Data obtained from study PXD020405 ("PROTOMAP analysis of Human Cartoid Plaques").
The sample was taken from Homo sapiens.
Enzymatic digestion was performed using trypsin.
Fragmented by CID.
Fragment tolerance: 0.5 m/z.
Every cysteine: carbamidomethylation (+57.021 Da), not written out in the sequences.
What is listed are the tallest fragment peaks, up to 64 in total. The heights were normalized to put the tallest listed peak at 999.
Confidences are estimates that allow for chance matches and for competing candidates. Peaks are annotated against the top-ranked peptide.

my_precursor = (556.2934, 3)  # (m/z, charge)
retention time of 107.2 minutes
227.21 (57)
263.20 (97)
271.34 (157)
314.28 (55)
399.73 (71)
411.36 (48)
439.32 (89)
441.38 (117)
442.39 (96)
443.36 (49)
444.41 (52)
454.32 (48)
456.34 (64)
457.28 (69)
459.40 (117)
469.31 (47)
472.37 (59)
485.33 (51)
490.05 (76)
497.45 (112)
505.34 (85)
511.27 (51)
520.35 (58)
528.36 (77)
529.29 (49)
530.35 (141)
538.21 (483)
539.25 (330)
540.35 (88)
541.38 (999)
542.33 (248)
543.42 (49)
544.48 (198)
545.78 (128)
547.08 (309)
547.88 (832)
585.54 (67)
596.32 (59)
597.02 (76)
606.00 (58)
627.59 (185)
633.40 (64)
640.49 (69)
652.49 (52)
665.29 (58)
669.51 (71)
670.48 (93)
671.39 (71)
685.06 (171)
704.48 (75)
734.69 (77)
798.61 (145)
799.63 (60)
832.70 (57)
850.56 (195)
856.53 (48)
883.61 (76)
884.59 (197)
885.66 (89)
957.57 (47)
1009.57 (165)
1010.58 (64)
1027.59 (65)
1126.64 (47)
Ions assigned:
444.41 y4
541.38 y5 +P
640.49 y6 +V
606.00 y12++
457.28 b4
1027.59 b10
1126.64 b11 +V
441.38 y9-H2O++
439.32 b4-H2O
538.21 b5-H2O
505.34 b10-H2O++
542.33 y5 13C
Top hit: ELDVVDPDGSVPVGLR (strong)
Monoisotopic mass: 1665.8574 Da | Mass error: +0.6 ppm | Explained intensity: 29% | Backbone bonds with an ion: 4 of 15 | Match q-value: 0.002 | Source protein: Leiomodin-1 (LMOD1, P29536) | Location: 35-50 | Protein's organism: Homo sapiens | Order not shown by the fragments: E1-V4, V5-S10, V13-R16